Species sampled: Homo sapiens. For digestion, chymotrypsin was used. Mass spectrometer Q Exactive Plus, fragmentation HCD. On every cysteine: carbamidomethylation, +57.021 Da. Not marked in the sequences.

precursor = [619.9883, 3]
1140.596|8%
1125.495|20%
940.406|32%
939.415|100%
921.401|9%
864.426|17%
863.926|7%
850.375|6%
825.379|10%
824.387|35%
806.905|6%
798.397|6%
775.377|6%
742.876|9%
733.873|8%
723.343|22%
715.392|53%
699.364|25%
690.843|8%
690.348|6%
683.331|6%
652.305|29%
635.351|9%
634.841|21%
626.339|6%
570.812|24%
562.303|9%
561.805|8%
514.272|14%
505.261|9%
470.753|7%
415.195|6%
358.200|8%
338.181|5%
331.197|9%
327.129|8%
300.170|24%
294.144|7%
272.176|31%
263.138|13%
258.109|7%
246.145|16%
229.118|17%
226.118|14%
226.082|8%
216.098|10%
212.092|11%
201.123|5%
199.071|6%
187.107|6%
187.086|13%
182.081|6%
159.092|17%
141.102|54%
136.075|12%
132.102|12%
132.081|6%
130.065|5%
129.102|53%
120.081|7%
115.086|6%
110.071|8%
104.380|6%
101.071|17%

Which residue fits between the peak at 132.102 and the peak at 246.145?
A residue mass of 114.043, that of asparagine (N), matches the observed gap of 114.043.

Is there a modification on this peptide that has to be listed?
None to report.

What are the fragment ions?
Q immonium (101.071) | y1 (132.102) | y2-NH3 (229.118) | y2 (246.145) | b6(2+) (358.200) | b8(2+) (470.753) | b9-H2O(2+) (505.261) | b9(2+) (514.272) | b10-H2O(2+) (561.805) | b10-NH3(2+) (562.303) | b10(2+) (570.812) | b11(2+) (634.841) | internal PQSIQE (683.331) | b12-H2O(2+) (690.348) | b12-NH3(2+) (690.843) | b12(2+) (699.364) | b6 (715.392) | b13-H2O(2+) (733.873) | b13(2+) (742.876) | b14-NH3(2+) (798.397) | b14(2+) (806.905) | b15(2+) (863.926) | y15-NH3(2+) (864.426)

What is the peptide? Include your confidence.
LRKMADPQSIQESQNL, probability 99%